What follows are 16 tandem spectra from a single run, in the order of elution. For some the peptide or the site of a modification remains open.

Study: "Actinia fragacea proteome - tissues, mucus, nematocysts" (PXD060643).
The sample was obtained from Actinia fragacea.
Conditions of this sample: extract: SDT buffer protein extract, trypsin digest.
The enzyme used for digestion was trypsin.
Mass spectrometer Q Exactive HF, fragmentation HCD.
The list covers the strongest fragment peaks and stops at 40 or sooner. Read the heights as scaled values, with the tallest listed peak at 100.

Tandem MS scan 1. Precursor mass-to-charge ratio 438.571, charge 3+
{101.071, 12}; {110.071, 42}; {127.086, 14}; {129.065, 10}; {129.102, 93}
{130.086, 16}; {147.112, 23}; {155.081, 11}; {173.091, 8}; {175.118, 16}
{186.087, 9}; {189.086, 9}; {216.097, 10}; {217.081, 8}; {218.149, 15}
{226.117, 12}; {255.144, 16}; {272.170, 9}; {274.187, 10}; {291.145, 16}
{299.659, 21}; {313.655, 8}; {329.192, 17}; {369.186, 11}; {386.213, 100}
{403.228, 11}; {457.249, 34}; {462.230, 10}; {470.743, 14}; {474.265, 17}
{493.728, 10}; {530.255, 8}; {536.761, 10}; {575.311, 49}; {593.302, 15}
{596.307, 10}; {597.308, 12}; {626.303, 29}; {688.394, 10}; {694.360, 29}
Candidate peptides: {"KLC[Propionamide]SHVTAGQAK": "70%"}
Fragment matches:
m/z 101.071: immonium Q
m/z 110.071: immonium H
m/z 129.102: y(1)-H2O
m/z 130.086: y(1)-NH3
m/z 147.112: y(1)
m/z 218.149: y(2)
m/z 403.228: y(4)
m/z 474.265: y(5)
m/z 536.761: y(10)^2+
m/z 575.311: y(6)
m/z 593.302: y(11)^2+

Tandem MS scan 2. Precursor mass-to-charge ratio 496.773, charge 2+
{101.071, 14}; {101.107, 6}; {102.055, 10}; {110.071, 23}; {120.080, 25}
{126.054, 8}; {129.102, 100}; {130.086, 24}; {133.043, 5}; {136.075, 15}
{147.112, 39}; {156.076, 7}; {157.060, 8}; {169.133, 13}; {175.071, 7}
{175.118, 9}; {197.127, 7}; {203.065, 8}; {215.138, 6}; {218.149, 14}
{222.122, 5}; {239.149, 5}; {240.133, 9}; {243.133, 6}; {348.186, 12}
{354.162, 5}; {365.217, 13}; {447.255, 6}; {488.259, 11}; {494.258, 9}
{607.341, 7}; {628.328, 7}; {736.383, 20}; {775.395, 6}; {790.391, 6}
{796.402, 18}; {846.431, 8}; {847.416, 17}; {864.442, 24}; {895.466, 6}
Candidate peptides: {"KQEIQ[Deamidated]FAK": "99%"}
Fragment matches:
m/z 101.071: immonium Q
m/z 101.107: a(1)
m/z 102.055: immonium E
m/z 120.080: immonium F
m/z 129.102: y(1)-H2O
m/z 130.086: y(1)-NH3
m/z 147.112: y(1)
m/z 215.138: int(EI-CO)
m/z 218.149: y(2)
m/z 239.149: b(2)-H2O
m/z 240.133: b(2)-NH3
m/z 243.133: int(EI)
m/z 348.186: y(3)-NH3
m/z 365.217: y(3)
m/z 488.259: precursor-NH3^2+
m/z 494.258: y(4)
m/z 607.341: y(5)
m/z 628.328: b(5)
m/z 736.383: y(6)
m/z 775.395: b(6)
m/z 846.431: b(7)
m/z 847.416: y(7)-NH3
m/z 864.442: y(7)

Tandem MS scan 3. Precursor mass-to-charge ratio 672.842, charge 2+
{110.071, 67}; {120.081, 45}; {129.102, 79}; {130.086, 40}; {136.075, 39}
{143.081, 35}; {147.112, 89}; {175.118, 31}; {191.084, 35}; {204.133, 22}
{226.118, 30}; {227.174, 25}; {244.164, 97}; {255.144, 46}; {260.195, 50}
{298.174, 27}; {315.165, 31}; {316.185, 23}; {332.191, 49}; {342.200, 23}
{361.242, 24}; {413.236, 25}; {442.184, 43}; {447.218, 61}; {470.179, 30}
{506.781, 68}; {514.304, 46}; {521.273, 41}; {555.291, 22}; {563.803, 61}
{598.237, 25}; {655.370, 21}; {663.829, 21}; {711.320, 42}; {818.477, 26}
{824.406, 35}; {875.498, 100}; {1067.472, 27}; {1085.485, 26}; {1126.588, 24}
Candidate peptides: {"SMGGHGALIC[Carbamidomethyl]TLK": "99%"}
Fragment matches:
m/z 110.071: immonium H
m/z 129.102: y(1)-H2O
m/z 130.086: y(1)-NH3
m/z 147.112: y(1)
m/z 191.084: a(2)
m/z 227.174: int(LI)
m/z 260.195: y(2)
m/z 361.242: y(3)
m/z 442.184: a(5)
m/z 470.179: b(5)
m/z 506.781: y(9)^2+
m/z 521.273: y(4)
m/z 555.291: y(11)-NH3^2+
m/z 563.803: y(11)^2+
m/z 598.237: b(7)
m/z 663.829: precursor-H2O^2+
m/z 711.320: b(8)
m/z 818.477: y(7)
m/z 824.406: b(9)
m/z 875.498: y(8)
m/z 1067.472: b(11)-H2O
m/z 1085.485: b(11)
m/z 1126.588: y(11)

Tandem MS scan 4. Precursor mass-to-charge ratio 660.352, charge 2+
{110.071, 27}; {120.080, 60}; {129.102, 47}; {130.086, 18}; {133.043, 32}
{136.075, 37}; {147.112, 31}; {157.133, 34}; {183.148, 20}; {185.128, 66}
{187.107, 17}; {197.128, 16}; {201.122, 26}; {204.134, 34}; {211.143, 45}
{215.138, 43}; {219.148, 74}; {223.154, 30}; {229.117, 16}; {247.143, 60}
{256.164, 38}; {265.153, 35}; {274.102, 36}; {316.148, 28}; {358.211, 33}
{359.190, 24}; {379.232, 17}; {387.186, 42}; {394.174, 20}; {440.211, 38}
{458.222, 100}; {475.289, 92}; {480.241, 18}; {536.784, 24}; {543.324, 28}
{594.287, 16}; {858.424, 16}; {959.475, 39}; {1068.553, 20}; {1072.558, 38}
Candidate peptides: {"FVITASHC[Carbamidomethyl]VVGK via the M+2 peak": "40%"}
Fragment matches:
m/z 110.071: immonium H
m/z 120.080: immonium F
m/z 129.102: y(1)-H2O
m/z 130.086: y(1)-NH3
m/z 133.043: immonium C(cam)
m/z 147.112: y(1)
m/z 187.107: y(2)-NH3
m/z 204.134: y(2)
m/z 219.148: a(2)
m/z 247.143: b(2)
m/z 256.164: int(VVG)

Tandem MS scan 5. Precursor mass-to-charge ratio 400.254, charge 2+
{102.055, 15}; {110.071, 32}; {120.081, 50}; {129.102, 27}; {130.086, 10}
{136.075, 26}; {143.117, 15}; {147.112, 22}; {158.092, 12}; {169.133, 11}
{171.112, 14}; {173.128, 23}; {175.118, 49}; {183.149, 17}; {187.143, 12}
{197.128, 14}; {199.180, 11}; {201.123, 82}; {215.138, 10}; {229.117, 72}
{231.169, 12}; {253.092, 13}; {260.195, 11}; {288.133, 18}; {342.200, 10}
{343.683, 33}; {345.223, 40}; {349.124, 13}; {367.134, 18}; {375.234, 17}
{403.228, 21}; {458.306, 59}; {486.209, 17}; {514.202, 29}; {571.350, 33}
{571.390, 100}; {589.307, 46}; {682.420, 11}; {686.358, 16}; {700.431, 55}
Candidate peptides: {"VEILGLR": "98%"}
Fragment matches:
m/z 102.055: immonium E
m/z 143.117: int(LG-CO)
m/z 158.092: y(1)-NH3
m/z 171.112: int(LG)
m/z 175.118: y(1)
m/z 201.123: a(2)
m/z 229.117: b(2)
m/z 342.200: b(3)
m/z 345.223: y(3)
m/z 458.306: y(4)
m/z 571.390: y(5)
m/z 682.420: y(6)-H2O
m/z 700.431: y(6)

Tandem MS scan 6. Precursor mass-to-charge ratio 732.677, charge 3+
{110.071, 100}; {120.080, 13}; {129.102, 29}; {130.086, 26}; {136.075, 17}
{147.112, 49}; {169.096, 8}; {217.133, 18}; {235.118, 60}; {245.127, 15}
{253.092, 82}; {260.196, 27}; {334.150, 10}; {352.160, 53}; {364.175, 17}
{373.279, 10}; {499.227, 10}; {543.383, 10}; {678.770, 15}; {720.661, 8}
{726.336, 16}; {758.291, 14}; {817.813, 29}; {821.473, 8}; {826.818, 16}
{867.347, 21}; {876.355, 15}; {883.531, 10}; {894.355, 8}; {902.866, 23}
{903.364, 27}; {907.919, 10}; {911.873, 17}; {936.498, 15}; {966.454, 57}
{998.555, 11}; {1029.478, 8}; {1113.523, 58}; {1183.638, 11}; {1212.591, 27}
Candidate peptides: {"HPFYDAYNNHDYDVALIK via the M+1 peak": "99%"}
Fragment matches:
m/z 110.071: immonium H
m/z 120.080: immonium F
m/z 129.102: y(1)-H2O
m/z 130.086: y(1)-NH3
m/z 136.075: immonium Y
m/z 147.112: y(1)
m/z 217.133: int(PF-CO)
m/z 235.118: b(2)
m/z 245.127: int(PF)
m/z 253.092: int(HD)
m/z 260.196: y(2)
m/z 364.175: b(3)-H2O
m/z 373.279: y(3)
m/z 543.383: y(5)
m/z 678.770: b(11)-H2O^2+
m/z 726.336: precursor-H2O^3+
m/z 817.813: b(13)-H2O^2+
m/z 821.473: y(7)
m/z 826.818: b(13)^2+
m/z 867.347: b(14)-H2O^2+
m/z 876.355: b(14)^2+
m/z 902.866: b(15)-H2O^2+
m/z 903.364: b(15)-NH3^2+
m/z 911.873: b(15)^2+
m/z 936.498: y(8)
m/z 1029.478: y(17)^2+

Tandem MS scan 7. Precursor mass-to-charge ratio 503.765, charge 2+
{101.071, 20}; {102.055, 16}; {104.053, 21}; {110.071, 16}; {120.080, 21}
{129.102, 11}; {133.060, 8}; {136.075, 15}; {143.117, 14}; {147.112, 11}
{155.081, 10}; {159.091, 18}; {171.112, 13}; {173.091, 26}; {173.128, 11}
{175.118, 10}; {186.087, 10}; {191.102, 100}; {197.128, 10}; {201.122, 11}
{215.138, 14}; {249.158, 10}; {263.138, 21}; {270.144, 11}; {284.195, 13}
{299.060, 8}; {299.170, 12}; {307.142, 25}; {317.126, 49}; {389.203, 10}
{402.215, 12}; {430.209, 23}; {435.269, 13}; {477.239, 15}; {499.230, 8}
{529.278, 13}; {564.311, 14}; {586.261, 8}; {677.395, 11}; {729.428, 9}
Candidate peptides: {"EAELEFLR": "80%"}
Fragment matches:
m/z 102.055: a(1)
m/z 120.080: immonium F
m/z 173.091: a(2)
m/z 175.118: y(1)
m/z 435.269: y(3)
m/z 564.311: y(4)
m/z 677.395: y(5)

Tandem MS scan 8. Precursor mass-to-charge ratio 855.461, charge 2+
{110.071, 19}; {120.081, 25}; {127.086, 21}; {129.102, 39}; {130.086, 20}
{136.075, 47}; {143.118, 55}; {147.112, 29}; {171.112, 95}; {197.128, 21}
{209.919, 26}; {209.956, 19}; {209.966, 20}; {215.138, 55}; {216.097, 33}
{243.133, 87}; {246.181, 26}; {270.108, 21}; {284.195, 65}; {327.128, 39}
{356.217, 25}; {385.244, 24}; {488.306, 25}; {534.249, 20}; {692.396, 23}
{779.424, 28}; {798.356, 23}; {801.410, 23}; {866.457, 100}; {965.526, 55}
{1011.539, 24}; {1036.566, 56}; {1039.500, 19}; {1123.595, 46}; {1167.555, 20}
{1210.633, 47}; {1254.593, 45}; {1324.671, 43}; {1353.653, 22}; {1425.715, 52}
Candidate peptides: {"AVITNSSAVSSGFLEVK via the M+1 peak": "99%"}
Fragment matches:
m/z 120.081: immonium F
m/z 129.102: y(1)-H2O
m/z 130.086: y(1)-NH3
m/z 143.118: a(2)
m/z 147.112: y(1)
m/z 171.112: b(2)
m/z 197.128: int(IT-H2O)
m/z 215.138: int(IT)
m/z 216.097: int(TN)
m/z 243.133: int(LE)
m/z 246.181: y(2)
m/z 284.195: b(3)
m/z 385.244: b(4)
m/z 488.306: y(4)
m/z 692.396: y(6)
m/z 779.424: y(7)
m/z 866.457: y(8)
m/z 965.526: y(9)
m/z 1036.566: y(10)
m/z 1123.595: y(11)
m/z 1210.633: y(12)
m/z 1324.671: y(13)
m/z 1425.715: y(14)

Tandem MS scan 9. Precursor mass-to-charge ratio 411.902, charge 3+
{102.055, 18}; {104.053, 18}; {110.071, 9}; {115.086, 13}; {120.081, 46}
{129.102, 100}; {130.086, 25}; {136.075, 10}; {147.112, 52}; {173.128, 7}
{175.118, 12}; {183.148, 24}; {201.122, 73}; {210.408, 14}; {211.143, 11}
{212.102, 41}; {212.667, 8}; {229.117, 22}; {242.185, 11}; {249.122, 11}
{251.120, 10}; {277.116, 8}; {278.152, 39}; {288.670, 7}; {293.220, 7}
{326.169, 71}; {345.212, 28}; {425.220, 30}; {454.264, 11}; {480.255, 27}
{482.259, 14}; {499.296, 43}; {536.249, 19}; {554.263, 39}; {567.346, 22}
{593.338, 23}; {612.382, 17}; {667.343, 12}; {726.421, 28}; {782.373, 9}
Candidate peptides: {"LKPLDIEFMK": "99%"}
Fragment matches:
m/z 102.055: immonium E
m/z 104.053: immonium M
m/z 120.081: immonium F
m/z 129.102: y(1)-H2O
m/z 130.086: y(1)-NH3
m/z 147.112: y(1)
m/z 242.185: b(2)
m/z 278.152: y(2)
m/z 326.169: int(PLD)
m/z 425.220: y(3)
m/z 454.264: int(KPLD)
m/z 536.249: y(4)-H2O
m/z 554.263: y(4)
m/z 567.346: b(5)
m/z 667.343: y(5)
m/z 782.373: y(6)

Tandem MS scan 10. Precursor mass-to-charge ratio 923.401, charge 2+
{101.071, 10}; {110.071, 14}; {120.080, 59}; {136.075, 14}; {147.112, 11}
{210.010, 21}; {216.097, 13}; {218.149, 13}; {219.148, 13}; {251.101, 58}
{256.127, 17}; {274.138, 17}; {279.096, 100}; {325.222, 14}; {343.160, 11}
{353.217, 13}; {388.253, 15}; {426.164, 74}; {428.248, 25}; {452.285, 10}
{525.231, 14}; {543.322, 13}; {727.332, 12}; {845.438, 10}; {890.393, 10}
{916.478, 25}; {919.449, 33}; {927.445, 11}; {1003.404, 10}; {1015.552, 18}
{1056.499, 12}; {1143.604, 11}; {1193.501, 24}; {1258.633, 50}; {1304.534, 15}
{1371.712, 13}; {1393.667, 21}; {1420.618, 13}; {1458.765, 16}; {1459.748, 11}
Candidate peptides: {"DYFVQSTDYGHDLNTA": "90%"}
Fragment matches:
m/z 101.071: immonium Q
m/z 110.071: immonium H
m/z 120.080: immonium F
m/z 136.075: immonium Y
m/z 216.097: int(QS)
m/z 251.101: a(2)
m/z 279.096: b(2)
m/z 343.160: int(DLN)
m/z 426.164: b(3)
m/z 525.231: b(4)
m/z 727.332: y(7)
m/z 890.393: y(8)
m/z 1193.501: y(11)
m/z 1304.534: y(12)-NH3
m/z 1420.618: y(13)

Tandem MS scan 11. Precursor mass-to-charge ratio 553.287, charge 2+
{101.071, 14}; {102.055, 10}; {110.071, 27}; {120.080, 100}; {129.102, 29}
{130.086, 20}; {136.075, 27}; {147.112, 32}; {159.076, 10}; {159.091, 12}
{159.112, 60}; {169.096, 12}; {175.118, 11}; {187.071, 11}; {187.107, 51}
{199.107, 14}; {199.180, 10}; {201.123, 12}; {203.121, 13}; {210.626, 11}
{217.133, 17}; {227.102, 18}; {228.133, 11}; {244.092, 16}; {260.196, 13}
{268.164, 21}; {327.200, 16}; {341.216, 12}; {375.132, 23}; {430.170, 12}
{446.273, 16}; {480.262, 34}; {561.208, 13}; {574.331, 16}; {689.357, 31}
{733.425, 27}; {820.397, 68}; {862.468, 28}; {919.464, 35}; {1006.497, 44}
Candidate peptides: {"VSVMDQWLK": "99%"}
Fragment matches:
m/z 101.071: immonium Q
m/z 129.102: y(1)-H2O
m/z 130.086: y(1)-NH3
m/z 147.112: y(1)
m/z 159.091: immonium W
m/z 159.112: a(2)
m/z 169.096: b(2)-H2O
m/z 187.107: b(2)
m/z 244.092: int(DQ)
m/z 260.196: y(2)
m/z 268.164: b(3)-H2O
m/z 375.132: int(MDQ)
m/z 430.170: int(DQW)
m/z 446.273: y(3)
m/z 561.208: int(MDQW)
m/z 574.331: y(4)
m/z 689.357: y(5)
m/z 820.397: y(6)
m/z 919.464: y(7)
m/z 1006.497: y(8)

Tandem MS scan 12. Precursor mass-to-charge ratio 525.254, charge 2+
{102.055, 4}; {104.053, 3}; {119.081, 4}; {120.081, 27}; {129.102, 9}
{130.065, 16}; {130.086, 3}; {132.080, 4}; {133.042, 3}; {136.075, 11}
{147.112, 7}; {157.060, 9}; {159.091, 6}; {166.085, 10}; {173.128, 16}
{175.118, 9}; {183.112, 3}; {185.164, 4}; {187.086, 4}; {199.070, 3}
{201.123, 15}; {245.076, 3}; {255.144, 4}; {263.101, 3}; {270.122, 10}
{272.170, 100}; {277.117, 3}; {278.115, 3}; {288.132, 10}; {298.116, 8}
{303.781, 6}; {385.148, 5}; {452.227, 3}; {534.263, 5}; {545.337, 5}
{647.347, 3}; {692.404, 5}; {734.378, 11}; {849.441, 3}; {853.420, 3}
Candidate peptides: {"EWSIFDPR": "99%"}
Fragment matches:
m/z 102.055: a(1)
m/z 120.081: immonium F
m/z 159.091: immonium W
m/z 173.128: int(SI-CO)
m/z 175.118: y(1)
m/z 183.112: int(SI-H2O)
m/z 201.123: int(SI)
m/z 255.144: y(2)-NH3
m/z 263.101: int(FD)
m/z 272.170: y(2)
m/z 288.132: a(2)
m/z 298.116: b(2)-H2O
m/z 385.148: b(3)-H2O
m/z 534.263: y(4)
m/z 647.347: y(5)
m/z 734.378: y(6)

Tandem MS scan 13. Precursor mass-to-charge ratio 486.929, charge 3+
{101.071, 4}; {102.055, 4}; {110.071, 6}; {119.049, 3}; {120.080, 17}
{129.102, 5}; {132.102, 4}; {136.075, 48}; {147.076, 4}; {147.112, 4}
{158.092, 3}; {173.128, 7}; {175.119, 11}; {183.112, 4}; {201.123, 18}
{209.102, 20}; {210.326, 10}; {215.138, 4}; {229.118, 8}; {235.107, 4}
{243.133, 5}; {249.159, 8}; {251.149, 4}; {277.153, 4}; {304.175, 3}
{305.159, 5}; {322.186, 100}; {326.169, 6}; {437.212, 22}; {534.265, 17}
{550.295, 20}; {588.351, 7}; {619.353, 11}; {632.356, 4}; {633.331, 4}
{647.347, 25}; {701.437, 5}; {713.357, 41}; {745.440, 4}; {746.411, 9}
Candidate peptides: {"AHLPDLVYLDFR": "99%"}
Fragment matches:
m/z 110.071: immonium H
m/z 120.080: immonium F
m/z 136.075: immonium Y
m/z 158.092: y(1)-NH3
m/z 175.119: y(1)
m/z 201.123: int(DL-CO)
m/z 209.102: b(2)
m/z 229.118: int(DL)
m/z 249.159: int(YL-CO)
m/z 251.149: int(HL)
m/z 277.153: int(YL)
m/z 304.175: b(3)-H2O
m/z 305.159: y(2)-NH3
m/z 322.186: b(3)
m/z 326.169: int(LPD)
m/z 437.212: y(3)
m/z 534.265: b(5)
m/z 550.295: y(4)
m/z 619.353: a(6)
m/z 647.347: b(6)
m/z 713.357: y(5)
m/z 746.411: b(7)

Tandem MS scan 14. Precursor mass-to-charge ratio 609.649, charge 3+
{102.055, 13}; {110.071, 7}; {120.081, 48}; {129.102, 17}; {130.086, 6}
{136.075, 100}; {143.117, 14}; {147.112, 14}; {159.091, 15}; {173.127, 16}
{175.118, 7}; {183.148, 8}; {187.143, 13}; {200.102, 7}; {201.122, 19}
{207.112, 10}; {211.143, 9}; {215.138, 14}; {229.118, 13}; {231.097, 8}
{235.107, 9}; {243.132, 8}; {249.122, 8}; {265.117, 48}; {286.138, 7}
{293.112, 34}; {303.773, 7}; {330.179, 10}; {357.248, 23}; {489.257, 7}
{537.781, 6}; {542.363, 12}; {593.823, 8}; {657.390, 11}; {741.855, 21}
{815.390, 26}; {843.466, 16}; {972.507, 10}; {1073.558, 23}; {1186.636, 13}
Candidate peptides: {"YEFSILTEWDGKPIK via the M+1 peak": "99%"}
Fragment matches:
m/z 102.055: immonium E
m/z 120.081: immonium F
m/z 129.102: y(1)-H2O
m/z 130.086: y(1)-NH3
m/z 136.075: immonium Y
m/z 147.112: y(1)
m/z 159.091: immonium W
m/z 173.127: int(SI-CO)
m/z 183.148: int(PI-CO)
m/z 187.143: int(LT-CO)
m/z 201.122: int(SI)
m/z 207.112: int(FS-CO)
m/z 211.143: int(PI)
m/z 215.138: int(LT)
m/z 231.097: int(TE)
m/z 235.107: int(FS)
m/z 265.117: a(2)
m/z 293.112: b(2)
m/z 357.248: y(3)
m/z 542.363: y(5)
m/z 593.823: y(10)^2+
m/z 657.390: y(6)
m/z 843.466: y(7)
m/z 972.507: y(8)
m/z 1073.558: y(9)
m/z 1186.636: y(10)

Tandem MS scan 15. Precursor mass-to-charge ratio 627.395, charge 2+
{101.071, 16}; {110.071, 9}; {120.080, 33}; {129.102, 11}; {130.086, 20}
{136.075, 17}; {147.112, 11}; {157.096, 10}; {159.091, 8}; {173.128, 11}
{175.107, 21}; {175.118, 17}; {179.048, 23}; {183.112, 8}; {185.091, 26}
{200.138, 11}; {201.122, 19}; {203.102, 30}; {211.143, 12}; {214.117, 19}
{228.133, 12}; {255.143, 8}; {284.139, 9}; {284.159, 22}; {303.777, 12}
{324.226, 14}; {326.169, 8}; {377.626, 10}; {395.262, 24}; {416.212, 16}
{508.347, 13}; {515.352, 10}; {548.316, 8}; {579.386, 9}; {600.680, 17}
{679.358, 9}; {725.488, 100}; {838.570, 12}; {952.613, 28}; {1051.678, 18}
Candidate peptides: {"TTVNIPLLALAK": "99%"}
Fragment matches:
m/z 129.102: y(1)-H2O
m/z 130.086: y(1)-NH3
m/z 147.112: y(1)
m/z 175.107: a(2)
m/z 185.091: b(2)-H2O
m/z 200.138: y(2)-H2O
m/z 201.122: y(2)-NH3
m/z 203.102: b(2)
m/z 211.143: int(IP)
m/z 214.117: int(VN)
m/z 228.133: int(NI)
m/z 284.159: b(3)-H2O
m/z 324.226: int(IPL)
m/z 395.262: int(PLLA)
m/z 416.212: b(4)
m/z 508.347: int(PLLAL)
m/z 515.352: y(5)
m/z 579.386: int(PLLALA)
m/z 725.488: y(7)
m/z 838.570: y(8)
m/z 952.613: y(9)
m/z 1051.678: y(10)

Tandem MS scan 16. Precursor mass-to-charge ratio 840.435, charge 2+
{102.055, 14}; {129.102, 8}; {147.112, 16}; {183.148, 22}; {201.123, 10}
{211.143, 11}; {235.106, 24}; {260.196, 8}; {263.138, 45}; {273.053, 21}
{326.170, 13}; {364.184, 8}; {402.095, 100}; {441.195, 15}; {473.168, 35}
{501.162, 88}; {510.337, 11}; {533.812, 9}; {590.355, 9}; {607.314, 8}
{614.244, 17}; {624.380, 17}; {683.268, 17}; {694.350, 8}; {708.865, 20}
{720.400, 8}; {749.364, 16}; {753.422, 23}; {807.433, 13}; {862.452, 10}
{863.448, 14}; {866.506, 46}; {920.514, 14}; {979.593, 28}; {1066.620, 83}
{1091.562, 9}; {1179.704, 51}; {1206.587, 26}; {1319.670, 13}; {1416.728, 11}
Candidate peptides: {"C[Pyro-carbamidomethyl]EEVLSLLENHLLK": "75%"}
Fragment matches:
m/z 102.055: immonium E
m/z 129.102: y(1)-H2O
m/z 147.112: y(1)
m/z 201.123: int(LS)
m/z 260.196: y(2)
m/z 273.053: b(2)
m/z 402.095: b(3)
m/z 473.168: a(4)
m/z 501.162: b(4)
m/z 510.337: y(4)
m/z 533.812: y(9)^2+
m/z 590.355: y(10)^2+
m/z 614.244: b(5)
m/z 624.380: y(5)
m/z 683.268: b(6)-H2O
m/z 753.422: y(6)
m/z 866.506: y(7)
m/z 979.593: y(8)
m/z 1066.620: y(9)
m/z 1179.704: y(10)